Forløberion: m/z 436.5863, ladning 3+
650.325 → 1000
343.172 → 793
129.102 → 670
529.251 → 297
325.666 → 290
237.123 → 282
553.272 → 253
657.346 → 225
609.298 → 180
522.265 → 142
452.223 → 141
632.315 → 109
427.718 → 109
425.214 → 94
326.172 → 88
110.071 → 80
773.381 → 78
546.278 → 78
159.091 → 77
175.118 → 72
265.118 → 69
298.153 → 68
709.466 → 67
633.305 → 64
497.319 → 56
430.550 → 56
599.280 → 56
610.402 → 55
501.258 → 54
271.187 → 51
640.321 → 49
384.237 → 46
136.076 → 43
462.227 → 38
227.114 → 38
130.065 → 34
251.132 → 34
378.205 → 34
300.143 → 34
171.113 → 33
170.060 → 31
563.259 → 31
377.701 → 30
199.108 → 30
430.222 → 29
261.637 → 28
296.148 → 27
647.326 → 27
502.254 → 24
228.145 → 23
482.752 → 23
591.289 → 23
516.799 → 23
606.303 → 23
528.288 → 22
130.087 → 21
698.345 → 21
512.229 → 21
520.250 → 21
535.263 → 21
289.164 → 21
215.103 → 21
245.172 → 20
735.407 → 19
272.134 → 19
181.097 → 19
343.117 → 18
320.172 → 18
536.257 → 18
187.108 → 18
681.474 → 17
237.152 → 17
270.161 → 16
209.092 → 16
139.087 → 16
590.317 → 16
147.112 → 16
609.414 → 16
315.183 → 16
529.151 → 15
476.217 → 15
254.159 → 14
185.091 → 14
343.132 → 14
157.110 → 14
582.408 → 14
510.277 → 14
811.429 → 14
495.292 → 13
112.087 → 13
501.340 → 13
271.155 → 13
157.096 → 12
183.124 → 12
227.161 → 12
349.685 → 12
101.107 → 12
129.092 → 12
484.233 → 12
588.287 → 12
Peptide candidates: {"RNIILVHGEEK": "90%"}
Modified residues: none
Elemental formula: C57H98N18O17
Calculated mass: 1306.7357 Da
Explained intensity: 18%
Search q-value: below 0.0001
From protein: Beta-lactamase domain protein (Amuc_0238, B2UMD2)
Species: Akkermansia muciniphila
Peak identities: 147.112 [y1], 462.227 [y4], 599.280 [y5], 300.143 [y5(2+)], 698.345 [y6], 811.429 [y7], 271.155 [b2], 384.237 [b3], 497.319 [b4], 610.402 [b5], 709.466 [b6], 516.799 [b9(2+)], 129.102 [y1-H2O], 130.087 [y1-NH3], 582.408 [a5], 681.474 [a6], 101.107 [imm K], 110.071 [imm H], 112.087 [imm R-NH3]
Likely also present: RADWKPTYNR, 3+, precursor 436.23. Ions: 175.118 [y1], 228.145 [b2], 289.164 [y2], 343.172 [b3], 452.223 [y3], 529.251 [b4], 553.272 [y4], 650.325 [y5], 657.346 [b5]

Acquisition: Sample: Akkermansia muciniphila ATCC BAA-835. Conditions of this sample: strain: MucT (ATCC BAA-835); material: cells; medium: basal medium; treatment: vehicle control; time: 21 h. Proteins were proteolysed with trypsin. Acquisition details: instrument Orbitrap Exploris 480, fragmentation HCD.